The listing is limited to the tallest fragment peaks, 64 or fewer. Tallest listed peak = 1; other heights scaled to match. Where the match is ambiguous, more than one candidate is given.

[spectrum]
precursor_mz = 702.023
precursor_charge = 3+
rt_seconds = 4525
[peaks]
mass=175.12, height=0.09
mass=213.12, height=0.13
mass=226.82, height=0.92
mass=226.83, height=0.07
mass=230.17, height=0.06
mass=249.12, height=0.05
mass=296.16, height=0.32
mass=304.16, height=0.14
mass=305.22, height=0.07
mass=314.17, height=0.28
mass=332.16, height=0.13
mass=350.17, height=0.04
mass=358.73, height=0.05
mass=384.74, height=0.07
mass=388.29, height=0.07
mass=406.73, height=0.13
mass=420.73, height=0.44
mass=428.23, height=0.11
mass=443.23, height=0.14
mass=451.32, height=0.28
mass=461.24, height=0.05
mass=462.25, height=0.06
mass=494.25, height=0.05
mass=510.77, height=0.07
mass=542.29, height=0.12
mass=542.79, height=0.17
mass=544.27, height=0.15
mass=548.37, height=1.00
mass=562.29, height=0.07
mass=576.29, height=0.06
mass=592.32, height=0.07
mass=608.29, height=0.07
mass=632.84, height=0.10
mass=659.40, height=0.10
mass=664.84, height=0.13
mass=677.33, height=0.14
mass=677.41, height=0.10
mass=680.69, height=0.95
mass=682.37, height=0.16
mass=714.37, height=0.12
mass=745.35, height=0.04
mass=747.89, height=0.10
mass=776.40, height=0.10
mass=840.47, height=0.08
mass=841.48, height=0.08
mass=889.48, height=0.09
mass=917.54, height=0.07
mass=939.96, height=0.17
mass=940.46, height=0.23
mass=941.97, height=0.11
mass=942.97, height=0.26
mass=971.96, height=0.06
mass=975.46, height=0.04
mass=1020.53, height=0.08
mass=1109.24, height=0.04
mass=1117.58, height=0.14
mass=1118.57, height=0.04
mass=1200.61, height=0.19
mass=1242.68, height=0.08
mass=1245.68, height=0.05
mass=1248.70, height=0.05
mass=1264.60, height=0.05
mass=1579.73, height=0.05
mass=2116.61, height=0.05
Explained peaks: y(1) 175.12, y(2) 304.16, y(5) 677.33, y(6) 776.40, y(7) 889.48, y(8) 1020.53, y(9) 1117.58, y(10) 1264.60, b(4)^2 420.73, b(5)^2 494.25, b(7)^2 608.29, b(8)^2 664.84, b(9)^2 714.37, y(10)-CH4SO 1200.61, parent-CH4SO^3 680.69, intact tag 305.22
Proposed sequence: [+304.2071]-RYTDM[+15.9949]PMLVMLEER
Assignment confidence: 99%
Modifications: a TMTpro tag on the N-terminus and oxidation on M5
Calculated mass: 2103.0487 Da
Share of listed intensity explained: 30%
Cleavages seen: 8 of 13
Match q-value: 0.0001
Measured neutral mass: 2103.047 Da

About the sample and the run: Protein digestion was performed with trypsin. Instrument = Orbitrap Fusion Lumos.